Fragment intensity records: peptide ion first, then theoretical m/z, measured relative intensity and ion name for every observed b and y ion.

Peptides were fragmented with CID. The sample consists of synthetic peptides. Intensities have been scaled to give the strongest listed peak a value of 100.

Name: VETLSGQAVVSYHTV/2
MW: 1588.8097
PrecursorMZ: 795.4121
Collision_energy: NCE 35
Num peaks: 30
330.166 5 b3
356.193 9 y3
438.235 1 y8^2+
443.250 4 b4
502.264 2 y9^2+
519.256 9 y4
530.282 5 b5
574.291 1 y11^2+
587.304 4 b6
606.288 100 y5
630.833 3 y12^2+
681.357 27 y13^2+
686.349 9 b13^2+
705.357 65 y6
715.362 9 b7
736.873 21 b14^2+
745.878 7 y14^2+
786.399 38 b8
804.425 17 y7
875.462 25 y8
885.468 32 b9
984.536 52 b10
1003.521 8 y9
1060.542 34 y10
1071.568 6 b11
1147.574 32 y11
1234.631 6 b12
1260.658 7 y12
1361.706 7 y13
1371.690 3 b13

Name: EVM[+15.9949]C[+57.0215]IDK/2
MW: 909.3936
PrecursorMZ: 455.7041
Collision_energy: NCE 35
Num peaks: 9
147.113 17 y1
262.140 100 y2
341.649 67 y5^2+
375.224 25 y3
376.154 8 b3
391.183 8 y6^2+
535.254 100 y4
536.184 42 b4
682.290 25 y5

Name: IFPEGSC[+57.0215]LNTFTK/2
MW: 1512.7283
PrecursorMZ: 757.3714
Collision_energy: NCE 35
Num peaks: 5
610.320 1 y5
627.295 100 y11^2+
700.829 2 y12^2+
1027.488 2 y9
1253.583 7 y11

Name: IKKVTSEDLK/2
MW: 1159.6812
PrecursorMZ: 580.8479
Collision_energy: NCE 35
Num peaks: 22
242.186 23 b2
260.197 35 y2
285.702 1 b5^2+
329.218 1 b6^2+
370.281 5 b3
375.224 4 y3
451.253 18 b8^2+
460.258 24 y8^2+
469.350 19 b4
504.266 5 y4
507.795 9 b9^2+
524.306 30 y9^2+
570.397 11 b5
591.298 8 y5
657.429 3 b6
692.346 38 y6
786.472 6 b7
791.415 59 y7
901.499 80 b8
919.509 100 y8
1014.583 15 b9
1047.604 1 y9

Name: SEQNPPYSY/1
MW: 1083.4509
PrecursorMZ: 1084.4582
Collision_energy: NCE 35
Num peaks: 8
529.229 4 y4
556.236 3 b5
626.282 100 y5
653.289 3 b6
740.325 17 y6
816.352 14 b7
868.384 11 y7
903.384 44 b8

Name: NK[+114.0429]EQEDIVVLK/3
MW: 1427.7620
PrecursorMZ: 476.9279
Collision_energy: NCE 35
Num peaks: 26
147.113 6 y1
229.670 4 y4^2+
243.619 4 b3^2+
260.197 8 y2
286.213 12 y5^2+
307.648 5 b4^2+
343.726 7 y6^2+
357.188 30 b2
359.265 28 y3
372.170 20 b5^2+
408.247 3 y7^2+
429.683 33 b6^2+
458.334 100 y4
486.231 12 b3
535.759 10 b8^2+
536.798 23 y9^2+
571.418 29 y5
585.293 10 b9^2+
614.289 9 b4
641.836 10 b10^2+
657.867 21 y10^2+
686.445 33 y6
743.332 6 b5
815.487 8 y7
858.359 9 b6
971.443 2 b7

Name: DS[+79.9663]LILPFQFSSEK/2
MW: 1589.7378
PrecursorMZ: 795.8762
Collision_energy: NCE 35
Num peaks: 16
363.187 2 y3
396.117 5 b3
450.219 3 y4
509.201 25 b4
541.779 1 y9^2+
597.288 3 y5
598.322 2 y10^2+
622.285 11 b5
719.338 1 b6
725.346 4 y6
738.363 3 y12^2+
872.415 1 y7
969.468 100 y8
1082.552 57 y9
1141.533 1 b9
1195.636 5 y10

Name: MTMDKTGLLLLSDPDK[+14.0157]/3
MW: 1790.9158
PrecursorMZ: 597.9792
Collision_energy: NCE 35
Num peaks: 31
233.095 6 b2
244.621 2 y4^2+
344.679 6 y6^2+
373.208 24 y3
401.221 13 y7^2+
439.709 2 b8^2+
457.763 8 y8^2+
479.163 4 b4
488.235 35 y4
496.251 21 b9^2+
514.305 2 y9^2+
542.816 2 y10^2+
552.793 90 b10^2+
575.267 100 y5
607.258 7 b5
609.335 16 b11^2+
652.851 29 b12^2+
688.351 84 y6
708.305 2 b6
710.365 23 b13^2+
714.901 2 y13^2+
758.891 1 b14^2+
765.327 4 b7
780.421 43 y14^2+
801.435 27 y7
816.405 2 b15^2+
830.945 18 y15^2+
878.411 9 b8
914.519 2 y8
991.495 26 b9
1104.579 16 b10

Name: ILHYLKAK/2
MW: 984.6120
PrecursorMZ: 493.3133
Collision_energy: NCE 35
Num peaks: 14
218.150 3 y2
227.175 4 b2
346.245 6 y3
364.234 19 b3
380.229 100 y6^2+
436.771 14 y7^2+
459.329 9 y4
527.298 5 b4
622.392 31 y5
640.382 6 b5
759.451 28 y6
768.477 3 b6
839.514 6 b7
872.535 2 y7

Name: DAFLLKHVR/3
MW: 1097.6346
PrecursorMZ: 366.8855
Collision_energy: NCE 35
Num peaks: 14
175.119 1 y1
187.071 10 b2
206.127 3 y3^2+
270.174 3 y4^2+
274.187 3 y2
326.716 11 y5^2+
334.140 3 b3
383.258 34 y6^2+
411.246 9 y3
447.224 1 b4
456.793 100 y7^2+
492.311 5 y8^2+
539.341 3 y4
652.425 2 y5

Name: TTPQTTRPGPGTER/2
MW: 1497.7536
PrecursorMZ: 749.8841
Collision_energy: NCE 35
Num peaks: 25
304.162 2 y2
393.709 1 b7^2+
405.209 2 y3
428.214 2 b4
435.233 2 y8^2+
485.757 7 y9^2+
536.281 4 y10^2+
547.783 2 b11^2+
559.283 9 y5
600.310 1 y11^2+
616.305 4 y6
630.309 2 b6
648.836 64 y12^2+
699.360 7 y13^2+
713.358 100 y7
786.410 31 b7
869.459 1 y8
940.485 6 b9
970.506 2 y9
1037.537 2 b10
1071.554 1 y10
1094.559 1 b11
1195.607 3 b12
1296.666 12 y12
1324.649 45 b13